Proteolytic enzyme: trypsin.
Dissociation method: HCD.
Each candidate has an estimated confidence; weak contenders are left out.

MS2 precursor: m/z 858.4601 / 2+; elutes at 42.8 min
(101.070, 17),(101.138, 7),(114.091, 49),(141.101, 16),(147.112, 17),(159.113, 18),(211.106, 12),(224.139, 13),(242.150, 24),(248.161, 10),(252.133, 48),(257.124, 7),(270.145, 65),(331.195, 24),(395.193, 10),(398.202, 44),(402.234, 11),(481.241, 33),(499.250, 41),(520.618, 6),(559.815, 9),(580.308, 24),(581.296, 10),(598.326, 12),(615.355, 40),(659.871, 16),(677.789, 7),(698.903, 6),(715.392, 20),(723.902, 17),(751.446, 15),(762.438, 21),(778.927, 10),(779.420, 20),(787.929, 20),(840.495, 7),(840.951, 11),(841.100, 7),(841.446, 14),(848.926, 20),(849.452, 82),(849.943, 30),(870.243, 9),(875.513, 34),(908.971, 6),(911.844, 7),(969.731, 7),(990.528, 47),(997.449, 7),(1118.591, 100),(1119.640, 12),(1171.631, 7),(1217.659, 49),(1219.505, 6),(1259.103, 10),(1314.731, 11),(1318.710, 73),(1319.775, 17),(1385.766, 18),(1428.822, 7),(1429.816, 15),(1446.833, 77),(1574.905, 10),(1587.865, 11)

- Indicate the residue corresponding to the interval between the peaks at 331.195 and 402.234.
  The step is 71.039; alanine (A) has residue mass 71.037 and matches it.

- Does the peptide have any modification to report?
  Yes, namely acetylation on the N-terminus.

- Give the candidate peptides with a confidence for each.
  (+42.01)-VQQTVQDLFGRAPSK
Conf.: 99%

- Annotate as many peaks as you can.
  147.112 -> y1; 331.195 -> y3; 402.234 -> y4; 615.355 -> y6; 762.438 -> y7; 875.513 -> y8; 990.528 -> y9; 1118.591 -> y10; 1217.659 -> y11; 1318.710 -> y12; 659.871 -> y12 2+; 723.902 -> y13 2+; 787.929 -> y14 2+; 270.145 -> b2; 398.202 -> b3; 499.250 -> b4; 598.326 -> b5; 778.927 -> y14-H2O 2+; 252.133 -> b2-H2O; 481.241 -> b4-H2O; 580.308 -> b5-H2O; 581.296 -> b5-NH3; 114.091 -> a1; 242.150 -> a2; 849.452 -> precursor-H2O 2+; 849.943 -> precursor-NH3 2+; 257.124 -> QQ internal; 101.070 -> Q immonium

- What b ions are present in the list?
  b2, b3, b4 and b5.

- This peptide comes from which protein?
  Stress-70 protein, mitochondrial (HSPA9, P38646), residues 395 to 409.

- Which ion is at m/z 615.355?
  The signal at m/z 615.355 corresponds to y6, namely the last 6 residues (GRAPSK), charge 1+.

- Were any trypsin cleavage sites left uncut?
  The peptide has 1, after R11.